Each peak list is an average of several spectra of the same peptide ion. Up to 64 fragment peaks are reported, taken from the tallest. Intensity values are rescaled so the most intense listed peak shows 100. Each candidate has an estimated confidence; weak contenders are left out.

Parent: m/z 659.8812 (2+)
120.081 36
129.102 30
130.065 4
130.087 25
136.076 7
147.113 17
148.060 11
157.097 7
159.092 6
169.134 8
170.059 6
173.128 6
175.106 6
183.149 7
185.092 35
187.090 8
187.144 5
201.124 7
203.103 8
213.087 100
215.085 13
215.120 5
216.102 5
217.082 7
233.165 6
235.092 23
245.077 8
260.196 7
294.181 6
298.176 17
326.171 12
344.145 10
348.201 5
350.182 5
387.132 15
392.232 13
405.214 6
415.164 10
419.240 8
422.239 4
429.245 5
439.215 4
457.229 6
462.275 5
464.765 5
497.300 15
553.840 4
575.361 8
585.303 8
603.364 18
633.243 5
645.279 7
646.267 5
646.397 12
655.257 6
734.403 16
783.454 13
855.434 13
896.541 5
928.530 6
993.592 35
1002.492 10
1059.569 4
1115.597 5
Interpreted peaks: 147.11 is y1 +K | 260.20 is y2 +L | 462.28 is y4 +AM | 575.36 is y5 +L | 646.40 is y6 +A | 783.45 is y7 +H | 392.23 is y7(2+) | 896.54 is y8 +L | 993.59 is y9 +P | 497.30 is y9(2+) | 553.84 is y10(2+) +I | 213.09 is b2 +PD | 326.17 is b3 +I | 429.25 is b8(2+) | 928.53 is b9 +A | 464.77 is b9(2+) | 1059.57 is b10 +M | 129.10 is y1-18 | 130.09 is y1-17 | 405.21 is b4-18 | 185.09 is a2 | 298.18 is a3 | 348.20 is internal-PLH | 419.24 is internal-PLHA | 603.36 is internal-PLHALA
Interpretation: PDIPLHALAMLK
Match probability: 0.99
Mods: none
Cleavages seen: 10 of 11
Protein match: Aconitate hydratase B (acnB, P36683)
Species: Escherichia coli

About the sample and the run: The specimen is from Escherichia coli. Fragmented by HCD.